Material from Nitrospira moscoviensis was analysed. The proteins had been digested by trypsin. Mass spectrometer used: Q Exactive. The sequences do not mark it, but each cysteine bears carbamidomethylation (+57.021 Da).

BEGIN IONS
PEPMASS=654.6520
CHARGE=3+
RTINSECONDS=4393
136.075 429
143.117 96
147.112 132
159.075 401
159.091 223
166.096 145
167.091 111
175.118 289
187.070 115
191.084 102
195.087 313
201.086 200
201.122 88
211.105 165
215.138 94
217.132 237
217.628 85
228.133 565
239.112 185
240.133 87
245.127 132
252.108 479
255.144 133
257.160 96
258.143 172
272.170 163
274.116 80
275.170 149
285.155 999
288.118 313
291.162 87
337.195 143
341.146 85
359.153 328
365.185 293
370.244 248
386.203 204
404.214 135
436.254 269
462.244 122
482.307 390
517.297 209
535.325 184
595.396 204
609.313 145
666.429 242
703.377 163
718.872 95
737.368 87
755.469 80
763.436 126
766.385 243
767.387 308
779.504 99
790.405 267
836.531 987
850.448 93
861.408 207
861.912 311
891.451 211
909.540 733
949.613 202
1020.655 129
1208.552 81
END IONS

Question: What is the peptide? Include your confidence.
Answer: GHGIPFQGNYTSWLEQK
Certainty: secure, 99%
Also possible: none close

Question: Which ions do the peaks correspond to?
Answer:
147.112 y1 +K
275.170 y2 +Q
404.214 y3 +E
517.297 y4 +L
703.377 y5 +W
790.405 y6 +S
891.451 y7 +T
195.087 b2 +GH
252.108 b3 +G
462.244 b5 +IP
609.313 b6 +F
737.368 b7 +Q
257.160 y2-H2O
258.143 y2-NH3
386.203 y3-H2O
1208.552 y10-NH3
167.091 a2
136.075 Y immonium
159.091 W immonium

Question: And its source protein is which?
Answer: Energy-dependent translational throttle protein EttA (yjjK, A0A0K2GK24), residues 240 to 256.

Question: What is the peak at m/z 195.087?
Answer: The peak at m/z 195.087 is b2: the first 2 residues (GH), charge 1+.